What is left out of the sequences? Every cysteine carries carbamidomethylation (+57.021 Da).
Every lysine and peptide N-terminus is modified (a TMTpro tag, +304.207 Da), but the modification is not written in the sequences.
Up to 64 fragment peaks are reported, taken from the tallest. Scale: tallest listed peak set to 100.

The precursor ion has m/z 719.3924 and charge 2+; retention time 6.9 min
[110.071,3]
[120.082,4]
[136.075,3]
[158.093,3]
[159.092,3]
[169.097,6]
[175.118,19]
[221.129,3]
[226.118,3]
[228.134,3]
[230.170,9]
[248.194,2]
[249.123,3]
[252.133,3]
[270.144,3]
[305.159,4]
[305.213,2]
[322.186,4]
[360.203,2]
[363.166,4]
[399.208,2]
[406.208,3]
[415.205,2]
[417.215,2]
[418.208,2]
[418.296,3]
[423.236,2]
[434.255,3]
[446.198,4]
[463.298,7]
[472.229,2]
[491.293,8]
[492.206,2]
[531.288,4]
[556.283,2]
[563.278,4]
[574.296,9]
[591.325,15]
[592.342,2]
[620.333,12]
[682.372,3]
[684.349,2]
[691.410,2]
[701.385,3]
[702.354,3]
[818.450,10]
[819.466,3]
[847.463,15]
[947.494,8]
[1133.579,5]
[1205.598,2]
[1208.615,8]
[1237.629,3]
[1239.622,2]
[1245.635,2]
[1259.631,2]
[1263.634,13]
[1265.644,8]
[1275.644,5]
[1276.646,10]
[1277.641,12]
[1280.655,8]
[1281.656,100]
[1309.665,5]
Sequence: WEVQPATFR 0.99
Theoretical neutral mass: 1436.7737 Da; Precursor mass error: -2.4 ppm; Matched intensity: 37%; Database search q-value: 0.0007; Species: Homo sapiens; Measured neutral mass: 1436.770 Da; Specificity: one end was not made by the enzyme; Order taken from the database: V3-Q4, P5-A6
Fragment ions: 175.118 y1, 591.325 y5, 847.463 b4, 620.333 b2, 818.450 y7, 574.296 y5-NH3, 947.494 y8, 491.293 b1, 463.298 a1, 120.082 imm(F), 322.186 y2, 305.159 y2-NH3, 819.466 a4, 158.093 y1-NH3, 270.144 int PAT, 702.354 y6-NH3, 406.208 y3-NH3, 252.133 int PAT-H2O, 159.092 imm(W), 701.385 b3-H2O, 305.213 intact tag, 423.236 y3, 691.410 a3, 592.342 a2, 417.215 int PATF

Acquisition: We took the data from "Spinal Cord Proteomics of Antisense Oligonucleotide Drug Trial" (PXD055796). Sample source (organism): Homo sapiens. The sample: run type: fraction series; material: spinal cord tissue; extract: high-pH reversed-phase peptide fraction; fraction: 86. Protease for the digest: trypsin. Spectra were acquired by HCD fragmentation; the instrument was Orbitrap Astral.